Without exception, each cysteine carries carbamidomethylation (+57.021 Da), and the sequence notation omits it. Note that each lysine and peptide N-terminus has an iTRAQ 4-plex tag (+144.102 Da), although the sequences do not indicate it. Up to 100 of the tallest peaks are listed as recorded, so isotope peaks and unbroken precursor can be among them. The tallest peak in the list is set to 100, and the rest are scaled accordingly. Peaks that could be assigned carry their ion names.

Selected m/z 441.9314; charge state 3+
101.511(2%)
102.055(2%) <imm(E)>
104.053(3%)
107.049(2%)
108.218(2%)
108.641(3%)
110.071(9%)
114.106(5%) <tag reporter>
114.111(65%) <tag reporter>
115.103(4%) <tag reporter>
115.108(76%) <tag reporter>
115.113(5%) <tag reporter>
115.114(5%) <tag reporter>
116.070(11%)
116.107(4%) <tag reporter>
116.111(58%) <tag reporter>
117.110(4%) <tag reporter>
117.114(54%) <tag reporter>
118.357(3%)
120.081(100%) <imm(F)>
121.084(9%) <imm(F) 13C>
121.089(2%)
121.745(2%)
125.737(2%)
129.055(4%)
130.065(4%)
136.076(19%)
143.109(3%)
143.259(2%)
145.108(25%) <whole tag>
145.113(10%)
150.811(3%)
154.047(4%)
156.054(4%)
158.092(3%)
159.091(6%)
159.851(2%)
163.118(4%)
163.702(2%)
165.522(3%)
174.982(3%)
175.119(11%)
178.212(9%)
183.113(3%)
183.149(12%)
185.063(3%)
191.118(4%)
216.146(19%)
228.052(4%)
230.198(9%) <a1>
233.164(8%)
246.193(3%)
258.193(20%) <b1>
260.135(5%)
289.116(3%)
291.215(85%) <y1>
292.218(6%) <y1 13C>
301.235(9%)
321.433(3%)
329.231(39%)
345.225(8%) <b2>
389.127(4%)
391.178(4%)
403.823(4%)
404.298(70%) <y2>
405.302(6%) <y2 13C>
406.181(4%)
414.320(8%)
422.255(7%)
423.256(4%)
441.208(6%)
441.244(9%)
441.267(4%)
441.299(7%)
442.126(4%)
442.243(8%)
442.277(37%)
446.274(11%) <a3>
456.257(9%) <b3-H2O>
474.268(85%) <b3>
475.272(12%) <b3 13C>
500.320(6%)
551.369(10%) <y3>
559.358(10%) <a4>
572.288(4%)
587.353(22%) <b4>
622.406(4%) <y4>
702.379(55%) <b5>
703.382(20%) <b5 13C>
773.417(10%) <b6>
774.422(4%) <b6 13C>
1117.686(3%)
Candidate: ISELDAFLK
Probability correct: 99%
Intensity explained: 70%
Protein: Proteasome activator complex subunit 1 (Psme1, P97371)
Organism: Mus musculus

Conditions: The sample analysed here came from Mus musculus. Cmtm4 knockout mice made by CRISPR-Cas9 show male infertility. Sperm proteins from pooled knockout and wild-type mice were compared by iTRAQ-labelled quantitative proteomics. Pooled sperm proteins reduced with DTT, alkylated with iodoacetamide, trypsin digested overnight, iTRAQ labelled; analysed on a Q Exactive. The sample: material: sperm; itraq mix: Cmtm4 knockout and wild type. Cleavage enzyme: trypsin. Measurements were performed with Q Exactive as the instrument.